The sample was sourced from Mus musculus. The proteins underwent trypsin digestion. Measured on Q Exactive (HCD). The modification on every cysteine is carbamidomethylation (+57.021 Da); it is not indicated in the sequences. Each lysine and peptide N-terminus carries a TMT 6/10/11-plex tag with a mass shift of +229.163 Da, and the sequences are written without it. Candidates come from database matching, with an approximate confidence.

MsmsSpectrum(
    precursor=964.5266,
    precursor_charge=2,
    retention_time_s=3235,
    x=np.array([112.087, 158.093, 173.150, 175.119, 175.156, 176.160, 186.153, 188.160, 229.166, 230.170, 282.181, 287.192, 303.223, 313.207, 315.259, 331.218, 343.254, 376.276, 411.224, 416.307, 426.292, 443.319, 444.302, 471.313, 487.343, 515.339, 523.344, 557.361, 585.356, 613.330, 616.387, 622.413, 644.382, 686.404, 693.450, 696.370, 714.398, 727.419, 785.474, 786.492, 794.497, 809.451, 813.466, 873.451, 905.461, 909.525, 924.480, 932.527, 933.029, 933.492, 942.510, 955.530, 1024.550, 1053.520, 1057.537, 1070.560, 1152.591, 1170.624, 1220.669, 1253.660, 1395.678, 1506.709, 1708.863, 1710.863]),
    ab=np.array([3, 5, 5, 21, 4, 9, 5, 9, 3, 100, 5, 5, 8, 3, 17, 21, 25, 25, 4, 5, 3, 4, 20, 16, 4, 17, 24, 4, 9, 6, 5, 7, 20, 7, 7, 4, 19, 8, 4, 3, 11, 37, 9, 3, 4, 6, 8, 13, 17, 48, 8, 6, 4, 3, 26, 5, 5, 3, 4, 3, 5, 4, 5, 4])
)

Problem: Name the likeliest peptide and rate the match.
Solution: TLAEM(ox)IDDTAVFK - 99%

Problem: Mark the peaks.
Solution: 376.276 = y1, 523.344 = y2, 622.413 = y3, 693.450 = y4, 794.497 = y5, 909.525 = y6, 1024.550 = y7, 331.218 = b1, 444.302 = b2, 515.339 = b3, 644.382 = b4, 1220.669 = y9-CH4SO, 426.292 = b2-H2O, 727.419 = b5-CH4SO, 1070.560 = b8-CH4SO, 303.223 = a1, 416.307 = a2, 487.343 = a3, 616.387 = a4, 932.527 = precursor-CH4SO 2+, 955.530 = precursor-H2O 2+, 230.170 = cleaved tag, 933.029 = precursor-CH4SO 2+ iso1

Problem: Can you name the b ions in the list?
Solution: b1, b2, b3 and b4.

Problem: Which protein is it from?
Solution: Inhibitor of nuclear factor kappa-B kinase-interacting protein (Ikbip, Q9DBZ1), residues 159 to 171.